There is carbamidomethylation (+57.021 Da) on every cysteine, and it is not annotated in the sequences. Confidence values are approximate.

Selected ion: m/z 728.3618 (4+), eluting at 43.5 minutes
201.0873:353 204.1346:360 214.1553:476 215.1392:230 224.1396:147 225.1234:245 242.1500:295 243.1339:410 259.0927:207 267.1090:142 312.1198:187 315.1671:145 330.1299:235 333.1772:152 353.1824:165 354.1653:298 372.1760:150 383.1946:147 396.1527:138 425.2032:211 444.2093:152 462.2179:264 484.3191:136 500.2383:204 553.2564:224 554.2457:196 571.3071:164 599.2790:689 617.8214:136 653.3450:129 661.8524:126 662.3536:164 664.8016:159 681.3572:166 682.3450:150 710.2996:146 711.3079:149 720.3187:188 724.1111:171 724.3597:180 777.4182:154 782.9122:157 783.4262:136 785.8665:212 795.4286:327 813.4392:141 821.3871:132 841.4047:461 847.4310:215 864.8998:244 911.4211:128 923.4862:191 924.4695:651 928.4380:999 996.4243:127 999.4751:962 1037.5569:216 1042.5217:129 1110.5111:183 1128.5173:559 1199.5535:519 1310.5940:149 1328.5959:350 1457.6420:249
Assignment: QLEAEKLELQSALEEAEASLEHEEGK [0.99]
PTMs: none
Calculated monoisotopic mass: 2909.4142 Da
Cleavages seen: 15 of 25
Stretches of unproven order: Q1-L2, E3-Q10, L20-E21, G25-K26
What each peak is: 204.1346 is y2, 333.1772 is y3, 462.2179 is y4, 599.2790 is y5, 841.4047 is y7, 928.4380 is y8, 999.4751 is y9, 500.2383 is y9^2+, 1128.5173 is y10, 1199.5535 is y11, 1328.5959 is y12, 664.8016 is y12^2+, 1457.6420 is y13, 785.8665 is y14^2+, 821.3871 is y15^2+, 864.8998 is y16^2+, 242.1500 is b2, 315.1671 is y3-H2O, 444.2093 is y4-H2O, 1110.5111 is y10-H2O, 1310.5940 is y12-H2O, 720.3187 is y13-H2O^2+, 224.1396 is b2-H2O, 225.1234 is b2-NH3, 353.1824 is b3-H2O, 354.1653 is b3-NH3, 425.2032 is b4-NH3, 553.2564 is b5-H2O, 554.2457 is b5-NH3, 681.3572 is b6-H2O, 682.3450 is b6-NH3, 795.4286 is b7-NH3, 923.4862 is b8-H2O, 924.4695 is b8-NH3, 1037.5569 is b9-NH3, 661.8524 is b12-H2O^2+, 782.9122 is b14-H2O^2+, 214.1553 is a2, 724.1111 is parent-NH3^4+, 201.0873 is internal EA, 215.1392 is internal LE-CO, 243.1339 is internal LE, 259.0927 is internal EE, 267.1090 is internal EH, 312.1198 is internal EAE-H2O, 330.1299 is internal EAE, 372.1760 is internal LEE, 396.1527 is internal EHE, 662.3536 is b12-H2O^2+ iso1, 724.3597 is parent-NH3^4+ iso1

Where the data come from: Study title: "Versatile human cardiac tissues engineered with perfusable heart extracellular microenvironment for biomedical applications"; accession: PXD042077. Sample origin: Sus scrofa domesticus. Proteolysis: trypsin. Acquisition: HCD on Q Exactive HF.